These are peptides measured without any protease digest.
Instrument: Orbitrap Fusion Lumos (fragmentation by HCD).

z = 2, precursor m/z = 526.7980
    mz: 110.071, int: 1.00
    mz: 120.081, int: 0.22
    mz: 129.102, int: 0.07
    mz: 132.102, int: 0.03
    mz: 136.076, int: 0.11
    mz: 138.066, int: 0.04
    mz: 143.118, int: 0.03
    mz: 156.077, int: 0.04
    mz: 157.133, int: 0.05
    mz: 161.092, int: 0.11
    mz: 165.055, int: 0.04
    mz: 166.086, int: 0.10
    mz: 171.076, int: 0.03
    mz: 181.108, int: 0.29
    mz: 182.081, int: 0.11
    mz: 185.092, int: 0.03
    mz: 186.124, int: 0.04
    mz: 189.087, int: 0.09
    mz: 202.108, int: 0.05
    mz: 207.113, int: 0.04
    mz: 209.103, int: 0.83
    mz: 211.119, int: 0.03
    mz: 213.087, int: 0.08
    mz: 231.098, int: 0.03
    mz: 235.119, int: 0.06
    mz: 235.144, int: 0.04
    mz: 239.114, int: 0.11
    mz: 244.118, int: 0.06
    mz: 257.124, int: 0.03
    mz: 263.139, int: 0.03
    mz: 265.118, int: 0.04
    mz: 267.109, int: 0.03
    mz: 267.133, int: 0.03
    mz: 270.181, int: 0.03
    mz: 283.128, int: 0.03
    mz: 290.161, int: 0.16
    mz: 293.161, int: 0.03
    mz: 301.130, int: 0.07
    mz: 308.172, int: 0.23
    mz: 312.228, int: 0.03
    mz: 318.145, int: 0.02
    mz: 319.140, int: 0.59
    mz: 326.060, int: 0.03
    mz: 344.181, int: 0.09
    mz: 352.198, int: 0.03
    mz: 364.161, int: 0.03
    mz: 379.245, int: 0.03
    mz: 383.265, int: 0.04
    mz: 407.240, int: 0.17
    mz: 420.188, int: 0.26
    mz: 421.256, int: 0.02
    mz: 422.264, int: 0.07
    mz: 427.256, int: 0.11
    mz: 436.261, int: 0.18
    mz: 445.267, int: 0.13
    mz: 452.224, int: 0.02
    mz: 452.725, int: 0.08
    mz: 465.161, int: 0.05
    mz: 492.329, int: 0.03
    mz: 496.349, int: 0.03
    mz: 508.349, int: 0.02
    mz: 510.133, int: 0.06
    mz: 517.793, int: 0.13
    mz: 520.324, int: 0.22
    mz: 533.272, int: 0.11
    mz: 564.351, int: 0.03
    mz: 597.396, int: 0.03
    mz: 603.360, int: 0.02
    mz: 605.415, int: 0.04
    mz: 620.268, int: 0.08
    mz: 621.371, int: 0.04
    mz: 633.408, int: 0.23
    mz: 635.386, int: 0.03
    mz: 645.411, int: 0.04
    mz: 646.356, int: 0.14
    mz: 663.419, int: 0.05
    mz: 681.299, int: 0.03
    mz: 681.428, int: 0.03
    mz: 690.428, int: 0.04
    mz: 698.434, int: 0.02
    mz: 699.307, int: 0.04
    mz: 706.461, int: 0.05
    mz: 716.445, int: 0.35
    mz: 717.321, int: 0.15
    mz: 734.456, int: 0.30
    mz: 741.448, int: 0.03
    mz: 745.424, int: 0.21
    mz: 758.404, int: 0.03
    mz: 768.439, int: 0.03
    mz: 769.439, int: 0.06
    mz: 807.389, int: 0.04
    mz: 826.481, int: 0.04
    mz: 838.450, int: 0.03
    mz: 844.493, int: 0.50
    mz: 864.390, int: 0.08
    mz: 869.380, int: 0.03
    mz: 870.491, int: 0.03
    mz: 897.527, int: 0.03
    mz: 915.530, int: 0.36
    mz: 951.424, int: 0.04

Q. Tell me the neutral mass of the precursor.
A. Result 1051.581 Da; calc: (m/z − 1.00728) × 2.

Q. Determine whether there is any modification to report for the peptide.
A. No.

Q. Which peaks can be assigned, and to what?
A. 182.081 [y1+ +Y]; 319.140 [y2+ +H]; 420.188 [y3+ +T]; 533.272 [y4+ +L]; 646.356 [y5+ +L]; 745.424 [y6+ +V]; 844.493 [y7+ +V]; 915.530 [y8+ +A]; 209.103 [b2+ +HA]; 308.172 [b3+ +V]; 407.240 [b4+ +V]; 520.324 [b5+ +L]; 633.408 [b6+ +L]; 734.456 [b7+ +T]; 436.261 [b8++ +H]; 301.130 [y2-H2O+]; 826.481 [y7-H2O+]; 897.527 [y8-H2O+]; 290.161 [b3-H2O+]; 716.445 [b7-H2O+]; 427.256 [b8-H2O++]; 181.108 [a2+]; 379.245 [a4+]; 492.329 [a5+]; 605.415 [a6+]; 706.461 [a7+]; 517.793 [prec-H2O++]; 211.119 [internal TH-CO]; 239.114 [internal TH]; 270.181 [internal AVV]; 312.228 [internal VVL]; 352.198 [internal LTH]; 383.265 [internal AVVL]; 110.071 [immonium H]; 136.076 [immonium Y]

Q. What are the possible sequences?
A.
  HAVVLLTHY (99%)
Further peaks fit a co-eluting peptide: TSFPHESTF [z=2] - 166.086 [y1+]; 189.087 [b2+]; 267.133 [y2+]; 620.268 [y5+]; 699.307 [b6+]; 717.321 [y6+]; 864.390 [y7+]; 951.424 [y8+]